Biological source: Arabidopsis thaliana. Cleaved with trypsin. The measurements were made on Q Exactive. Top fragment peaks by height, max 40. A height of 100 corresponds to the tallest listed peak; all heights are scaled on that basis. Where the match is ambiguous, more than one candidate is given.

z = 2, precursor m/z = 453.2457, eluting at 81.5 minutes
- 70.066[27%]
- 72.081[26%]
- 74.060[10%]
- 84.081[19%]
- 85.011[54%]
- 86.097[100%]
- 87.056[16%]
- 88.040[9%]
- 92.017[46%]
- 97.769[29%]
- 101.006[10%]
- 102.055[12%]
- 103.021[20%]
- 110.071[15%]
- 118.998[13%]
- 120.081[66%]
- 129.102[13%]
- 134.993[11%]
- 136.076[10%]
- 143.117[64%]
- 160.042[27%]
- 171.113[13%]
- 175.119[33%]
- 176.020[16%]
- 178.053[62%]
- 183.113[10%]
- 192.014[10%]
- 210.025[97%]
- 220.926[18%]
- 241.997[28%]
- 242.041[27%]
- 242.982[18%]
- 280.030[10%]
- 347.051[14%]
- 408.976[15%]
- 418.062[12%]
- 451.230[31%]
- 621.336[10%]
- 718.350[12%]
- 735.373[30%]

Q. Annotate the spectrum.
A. 175.119 = y(1) +R; 451.230 = y(3) +FE; 621.336 = y(5) +GI; 735.373 = y(6) +N; 171.113 = b(2) +GL; 718.350 = y(6)-NH3; 143.117 = a(2); 86.097 = immonium L/I; 87.056 = immonium N; 102.055 = immonium E; 120.081 = immonium F

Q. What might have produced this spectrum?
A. GLNGIFER
Est. probability: 95%